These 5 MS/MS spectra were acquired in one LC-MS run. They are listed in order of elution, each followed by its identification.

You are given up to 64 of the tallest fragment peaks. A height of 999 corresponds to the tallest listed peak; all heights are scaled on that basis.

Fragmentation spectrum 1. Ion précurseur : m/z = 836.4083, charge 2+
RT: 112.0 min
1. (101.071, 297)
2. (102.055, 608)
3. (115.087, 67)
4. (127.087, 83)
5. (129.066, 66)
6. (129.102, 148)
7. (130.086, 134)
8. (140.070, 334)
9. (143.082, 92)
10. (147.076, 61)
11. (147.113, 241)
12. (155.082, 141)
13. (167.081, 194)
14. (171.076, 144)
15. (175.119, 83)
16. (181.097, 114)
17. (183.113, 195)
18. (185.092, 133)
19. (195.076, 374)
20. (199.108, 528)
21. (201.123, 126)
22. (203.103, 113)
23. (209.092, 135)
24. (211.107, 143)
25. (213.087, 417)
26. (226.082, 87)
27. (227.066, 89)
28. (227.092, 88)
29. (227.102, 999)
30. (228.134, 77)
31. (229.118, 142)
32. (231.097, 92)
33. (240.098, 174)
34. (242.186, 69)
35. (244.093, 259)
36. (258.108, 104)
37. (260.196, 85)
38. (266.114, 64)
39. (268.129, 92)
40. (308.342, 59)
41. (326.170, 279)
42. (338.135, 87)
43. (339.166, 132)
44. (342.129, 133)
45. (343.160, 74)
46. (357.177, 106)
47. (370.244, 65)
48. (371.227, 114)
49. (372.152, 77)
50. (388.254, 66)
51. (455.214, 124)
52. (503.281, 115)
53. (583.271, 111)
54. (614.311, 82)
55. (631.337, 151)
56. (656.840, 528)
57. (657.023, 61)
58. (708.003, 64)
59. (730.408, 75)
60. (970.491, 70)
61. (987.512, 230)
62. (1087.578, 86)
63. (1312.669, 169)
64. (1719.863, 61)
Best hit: ETEPEVEQVQDQLK (0.99)
Molecular formula: C70H114N18O29
Bond coverage: 9 of 13
Order not shown by the fragments: E1-T2, P4-V6, E7-Q8
Explained peaks:
1. (101.071, 297) immonium Q
2. (102.055, 608) a1
3. (115.087, 67) n/a
4. (127.087, 83) n/a
5. (129.066, 66) n/a
6. (129.102, 148) y1-H2O
7. (130.086, 134) y1-NH3
8. (140.070, 334) n/a
9. (143.082, 92) n/a
10. (147.076, 61) n/a
11. (147.113, 241) y1
12. (155.082, 141) n/a
13. (167.081, 194) n/a
14. (171.076, 144) n/a
15. (175.119, 83) n/a
16. (181.097, 114) n/a
17. (183.113, 195) n/a
18. (185.092, 133) n/a
19. (195.076, 374) n/a
20. (199.108, 528) n/a
21. (201.123, 126) n/a
22. (203.103, 113) a2
23. (209.092, 135) n/a
24. (211.107, 143) n/a
25. (213.087, 417) b2-H2O
26. (226.082, 87) n/a
27. (227.066, 89) n/a
28. (227.092, 88) n/a
29. (227.102, 999) n/a
30. (228.134, 77) n/a
31. (229.118, 142) n/a
32. (231.097, 92) b2
33. (240.098, 174) n/a
34. (242.186, 69) y2-H2O
35. (244.093, 259) n/a
36. (258.108, 104) n/a
37. (260.196, 85) y2
38. (266.114, 64) n/a
39. (268.129, 92) n/a
40. (308.342, 59) n/a
41. (326.170, 279) internal-PEV
42. (338.135, 87) n/a
43. (339.166, 132) internal-VEQ-H2O
44. (342.129, 133) b3-H2O
45. (343.160, 74) internal-VQD
46. (357.177, 106) internal-VEQ
47. (370.244, 65) y3-H2O
48. (371.227, 114) y3-NH3
49. (372.152, 77) internal-QDQ
50. (388.254, 66) y3
51. (455.214, 124) internal-EPEV
52. (503.281, 115) y4
53. (583.271, 111) internal-PEVEQ
54. (614.311, 82) y5-NH3
55. (631.337, 151) y5
56. (656.840, 528) y11²⁺
57. (657.023, 61) n/a
58. (708.003, 64) n/a
59. (730.408, 75) y6
60. (970.491, 70) y8-NH3
61. (987.512, 230) y8
62. (1087.578, 86) n/a
63. (1312.669, 169) y11
64. (1719.863, 61) n/a

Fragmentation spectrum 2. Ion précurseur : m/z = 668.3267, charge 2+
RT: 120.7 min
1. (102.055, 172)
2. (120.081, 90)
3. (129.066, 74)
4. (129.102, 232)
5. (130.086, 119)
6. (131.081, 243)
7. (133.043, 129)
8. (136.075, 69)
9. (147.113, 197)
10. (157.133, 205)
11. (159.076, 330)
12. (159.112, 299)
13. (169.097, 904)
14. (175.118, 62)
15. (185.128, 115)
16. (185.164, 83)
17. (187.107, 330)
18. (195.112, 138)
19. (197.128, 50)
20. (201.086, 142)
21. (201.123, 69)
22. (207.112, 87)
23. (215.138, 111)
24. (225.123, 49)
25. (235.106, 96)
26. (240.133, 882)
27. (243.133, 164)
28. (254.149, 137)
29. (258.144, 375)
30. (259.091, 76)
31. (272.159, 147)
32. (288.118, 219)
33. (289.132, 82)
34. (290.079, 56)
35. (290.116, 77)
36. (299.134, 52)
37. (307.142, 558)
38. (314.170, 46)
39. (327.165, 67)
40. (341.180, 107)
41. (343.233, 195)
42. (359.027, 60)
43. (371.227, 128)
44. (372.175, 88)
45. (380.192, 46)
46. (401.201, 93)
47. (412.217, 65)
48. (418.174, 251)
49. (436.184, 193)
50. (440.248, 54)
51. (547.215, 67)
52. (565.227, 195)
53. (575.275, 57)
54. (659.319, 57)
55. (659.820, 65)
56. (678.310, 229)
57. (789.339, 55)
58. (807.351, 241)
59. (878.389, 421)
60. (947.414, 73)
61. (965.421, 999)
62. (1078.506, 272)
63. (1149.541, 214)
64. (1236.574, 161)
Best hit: VSALSAELEEC[+57.0215]K (0.99)
Molecular formula: C55H94N14O22S
Bond coverage: 11 of 11
Order not shown by the fragments: none
Explained peaks:
1. (102.055, 172) immonium E
2. (120.081, 90) n/a
3. (129.066, 74) n/a
4. (129.102, 232) y1-H2O
5. (130.086, 119) y1-NH3
6. (131.081, 243) internal-SA-CO
7. (133.043, 129) immonium C(cam)
8. (136.075, 69) n/a
9. (147.113, 197) y1
10. (157.133, 205) internal-AL-CO
11. (159.076, 330) internal-SA
12. (159.112, 299) a2
13. (169.097, 904) b2-H2O
14. (175.118, 62) n/a
15. (185.128, 115) internal-AL
16. (185.164, 83) n/a
17. (187.107, 330) b2
18. (195.112, 138) n/a
19. (197.128, 50) n/a
20. (201.086, 142) internal-AE
21. (201.123, 69) internal-LS
22. (207.112, 87) n/a
23. (215.138, 111) internal-EL-CO
24. (225.123, 49) internal-EL-H2O
25. (235.106, 96) n/a
26. (240.133, 882) b3-H2O
27. (243.133, 164) internal-EL
28. (254.149, 137) internal-SAL-H2O
29. (258.144, 375) b3
30. (259.091, 76) internal-EE
31. (272.159, 147) internal-SAL
32. (288.118, 219) internal-SAE
33. (289.132, 82) y2-H2O
34. (290.079, 56) internal-EC[+57.0215]
35. (290.116, 77) y2-NH3
36. (299.134, 52) n/a
37. (307.142, 558) y2
38. (314.170, 46) internal-AEL
39. (327.165, 67) n/a
40. (341.180, 107) n/a
41. (343.233, 195) a4
42. (359.027, 60) n/a
43. (371.227, 128) b4
44. (372.175, 88) internal-ELE
45. (380.192, 46) n/a
46. (401.201, 93) internal-LSAE
47. (412.217, 65) n/a
48. (418.174, 251) y3-H2O
49. (436.184, 193) y3
50. (440.248, 54) b5-H2O
51. (547.215, 67) y4-H2O
52. (565.227, 195) y4
53. (575.275, 57) y10²⁺
54. (659.319, 57) precursor-H2O²⁺
55. (659.820, 65) precursor-H2O²⁺ 13C
56. (678.310, 229) y5
57. (789.339, 55) y6-H2O
58. (807.351, 241) y6
59. (878.389, 421) y7
60. (947.414, 73) y8-H2O
61. (965.421, 999) y8
62. (1078.506, 272) y9
63. (1149.541, 214) y10
64. (1236.574, 161) y11

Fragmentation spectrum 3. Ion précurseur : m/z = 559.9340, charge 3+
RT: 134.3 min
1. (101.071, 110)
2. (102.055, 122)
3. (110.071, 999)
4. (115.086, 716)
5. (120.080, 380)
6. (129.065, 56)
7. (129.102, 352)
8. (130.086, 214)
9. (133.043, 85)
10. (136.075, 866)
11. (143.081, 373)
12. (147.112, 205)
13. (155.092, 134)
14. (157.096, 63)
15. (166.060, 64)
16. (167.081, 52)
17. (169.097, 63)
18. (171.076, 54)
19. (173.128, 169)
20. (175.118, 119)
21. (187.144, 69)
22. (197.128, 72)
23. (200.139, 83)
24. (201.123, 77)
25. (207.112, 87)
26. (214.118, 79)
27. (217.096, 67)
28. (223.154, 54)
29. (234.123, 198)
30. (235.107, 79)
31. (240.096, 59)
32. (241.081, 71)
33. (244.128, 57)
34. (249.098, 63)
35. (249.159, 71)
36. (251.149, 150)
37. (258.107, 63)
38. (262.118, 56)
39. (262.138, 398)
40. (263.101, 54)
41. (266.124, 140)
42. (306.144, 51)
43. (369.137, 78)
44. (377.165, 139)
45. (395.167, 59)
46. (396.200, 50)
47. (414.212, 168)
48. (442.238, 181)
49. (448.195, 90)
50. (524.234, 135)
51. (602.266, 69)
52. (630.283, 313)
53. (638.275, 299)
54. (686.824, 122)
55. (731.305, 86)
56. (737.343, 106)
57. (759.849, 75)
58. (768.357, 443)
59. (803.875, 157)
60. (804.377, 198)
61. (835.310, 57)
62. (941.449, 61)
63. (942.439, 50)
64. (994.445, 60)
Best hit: AAYLHQEQVNFDDK (0.99)
Molecular formula: C74H108N20O25
Bond coverage: 11 of 13
Order not shown by the fragments: H5-Q6, E7-Q8
Explained peaks:
1. (101.071, 110) immonium Q
2. (102.055, 122) immonium E
3. (110.071, 999) immonium H
4. (115.086, 716) a2
5. (120.080, 380) immonium F
6. (129.065, 56) n/a
7. (129.102, 352) y1-H2O
8. (130.086, 214) y1-NH3
9. (133.043, 85) n/a
10. (136.075, 866) immonium Y
11. (143.081, 373) b2
12. (147.112, 205) y1
13. (155.092, 134) n/a
14. (157.096, 63) n/a
15. (166.060, 64) n/a
16. (167.081, 52) n/a
17. (169.097, 63) n/a
18. (171.076, 54) n/a
19. (173.128, 169) n/a
20. (175.118, 119) n/a
21. (187.144, 69) n/a
22. (197.128, 72) n/a
23. (200.139, 83) n/a
24. (201.123, 77) n/a
25. (207.112, 87) internal-AY-CO
26. (214.118, 79) internal-VN
27. (217.096, 67) n/a
28. (223.154, 54) internal-LH-CO
29. (234.123, 198) internal-NF-CO
30. (235.107, 79) internal-AY
31. (240.096, 59) internal-QE-H2O
32. (241.081, 71) n/a
33. (244.128, 57) y2-H2O
34. (249.098, 63) n/a
35. (249.159, 71) n/a
36. (251.149, 150) internal-LH
37. (258.107, 63) internal-QE
38. (262.118, 56) internal-NF
39. (262.138, 398) y2
40. (263.101, 54) internal-FD
41. (266.124, 140) internal-HQ
42. (306.144, 51) b3
43. (369.137, 78) n/a
44. (377.165, 139) y3
45. (395.167, 59) internal-HQE
46. (396.200, 50) n/a
47. (414.212, 168) internal-YLH
48. (442.238, 181) n/a
49. (448.195, 90) n/a
50. (524.234, 135) y4
51. (602.266, 69) n/a
52. (630.283, 313) y10²⁺
53. (638.275, 299) y5
54. (686.824, 122) y11²⁺
55. (731.305, 86) n/a
56. (737.343, 106) y6
57. (759.849, 75) y12-NH3²⁺
58. (768.357, 443) y12²⁺
59. (803.875, 157) y13²⁺
60. (804.377, 198) y13²⁺ 13C
61. (835.310, 57) n/a
62. (941.449, 61) b8
63. (942.439, 50) n/a
64. (994.445, 60) y8

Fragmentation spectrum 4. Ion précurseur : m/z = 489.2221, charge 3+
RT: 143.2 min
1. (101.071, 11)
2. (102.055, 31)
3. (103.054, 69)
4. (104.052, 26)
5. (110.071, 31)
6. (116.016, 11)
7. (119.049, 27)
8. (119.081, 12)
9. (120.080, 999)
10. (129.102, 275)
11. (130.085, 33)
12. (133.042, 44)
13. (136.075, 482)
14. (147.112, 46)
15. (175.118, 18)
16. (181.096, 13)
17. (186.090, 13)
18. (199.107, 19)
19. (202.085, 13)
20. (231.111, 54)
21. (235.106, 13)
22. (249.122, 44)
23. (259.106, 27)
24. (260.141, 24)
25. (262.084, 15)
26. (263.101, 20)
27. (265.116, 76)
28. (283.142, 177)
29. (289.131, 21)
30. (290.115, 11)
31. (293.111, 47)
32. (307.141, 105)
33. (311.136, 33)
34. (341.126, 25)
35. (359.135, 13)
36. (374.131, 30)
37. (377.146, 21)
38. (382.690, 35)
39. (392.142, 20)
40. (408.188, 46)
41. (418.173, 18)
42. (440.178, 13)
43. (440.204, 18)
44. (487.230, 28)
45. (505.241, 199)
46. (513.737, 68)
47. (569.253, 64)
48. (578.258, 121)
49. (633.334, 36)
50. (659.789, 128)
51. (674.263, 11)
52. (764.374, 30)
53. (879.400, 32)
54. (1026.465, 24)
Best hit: FYEFDMKPTC[+57.0215]K (0.99)
Molecular formula: C67H96N14O19S2
Bond coverage: 10 of 10
Order not shown by the fragments: none
Explained peaks:
1. (101.071, 11) n/a
2. (102.055, 31) immonium E
3. (103.054, 69) n/a
4. (104.052, 26) immonium M
5. (110.071, 31) n/a
6. (116.016, 11) n/a
7. (119.049, 27) n/a
8. (119.081, 12) n/a
9. (120.080, 999) immonium F
10. (129.102, 275) y1-H2O
11. (130.085, 33) y1-NH3
12. (133.042, 44) immonium C(cam)
13. (136.075, 482) immonium Y
14. (147.112, 46) y1
15. (175.118, 18) n/a
16. (181.096, 13) internal-PT-H2O
17. (186.090, 13) n/a
18. (199.107, 19) internal-PT
19. (202.085, 13) n/a
20. (231.111, 54) n/a
21. (235.106, 13) internal-FD-CO
22. (249.122, 44) n/a
23. (259.106, 27) n/a
24. (260.141, 24) internal-MK
25. (262.084, 15) internal-TC[+57.0215]
26. (263.101, 20) internal-FD
27. (265.116, 76) internal-YE-CO
28. (283.142, 177) a2
29. (289.131, 21) y2-H2O
30. (290.115, 11) y2-NH3
31. (293.111, 47) internal-YE
32. (307.141, 105) y2
33. (311.136, 33) b2
34. (341.126, 25) internal-PTC[+57.0215]-H2O
35. (359.135, 13) internal-PTC[+57.0215]
36. (374.131, 30) internal-EFD-H2O
37. (377.146, 21) n/a
38. (382.690, 35) y6²⁺
39. (392.142, 20) internal-EFD
40. (408.188, 46) y3
41. (418.173, 18) n/a
42. (440.178, 13) b3
43. (440.204, 18) y7²⁺
44. (487.230, 28) y4-H2O
45. (505.241, 199) y4
46. (513.737, 68) y8²⁺
47. (569.253, 64) y9-H2O²⁺
48. (578.258, 121) y9²⁺
49. (633.334, 36) y5
50. (659.789, 128) y10²⁺
51. (674.263, 11) n/a
52. (764.374, 30) y6
53. (879.400, 32) y7
54. (1026.465, 24) y8

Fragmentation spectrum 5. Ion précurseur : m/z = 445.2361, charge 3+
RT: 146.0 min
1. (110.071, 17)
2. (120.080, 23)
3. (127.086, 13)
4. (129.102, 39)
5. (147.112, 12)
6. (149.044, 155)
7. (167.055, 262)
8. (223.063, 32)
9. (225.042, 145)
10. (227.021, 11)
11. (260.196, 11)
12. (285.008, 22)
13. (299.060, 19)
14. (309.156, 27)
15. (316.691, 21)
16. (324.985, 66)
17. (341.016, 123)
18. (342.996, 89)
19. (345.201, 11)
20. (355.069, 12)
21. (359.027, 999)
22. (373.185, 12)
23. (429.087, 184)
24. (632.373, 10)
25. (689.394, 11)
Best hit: ADKC[+57.0215]GLGPFQIK (0.90)
Molecular formula: C59H96N16O17S
Bond coverage: 4 of 11
Order not shown by the fragments: A1-L6, P8-Q10
Explained peaks:
1. (110.071, 17) n/a
2. (120.080, 23) immonium F
3. (127.086, 13) n/a
4. (129.102, 39) y1-H2O
5. (147.112, 12) y1
6. (149.044, 155) n/a
7. (167.055, 262) n/a
8. (223.063, 32) n/a
9. (225.042, 145) n/a
10. (227.021, 11) n/a
11. (260.196, 11) y2
12. (285.008, 22) n/a
13. (299.060, 19) n/a
14. (309.156, 27) n/a
15. (316.691, 21) y5²⁺
16. (324.985, 66) n/a
17. (341.016, 123) n/a
18. (342.996, 89) n/a
19. (345.201, 11) y6²⁺
20. (355.069, 12) n/a
21. (359.027, 999) n/a
22. (373.185, 12) n/a
23. (429.087, 184) n/a
24. (632.373, 10) y5
25. (689.394, 11) y6

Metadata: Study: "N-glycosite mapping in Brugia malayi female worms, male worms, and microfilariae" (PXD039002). Taxon: Brugia malayi. Sample details: material: whole worms; time: adult male; treatment: PNGase F deglycosylation in 18O water; extract: total tryptic peptides (no enrichment). Proteins were digested with trypsin. Recorded on Q Exactive.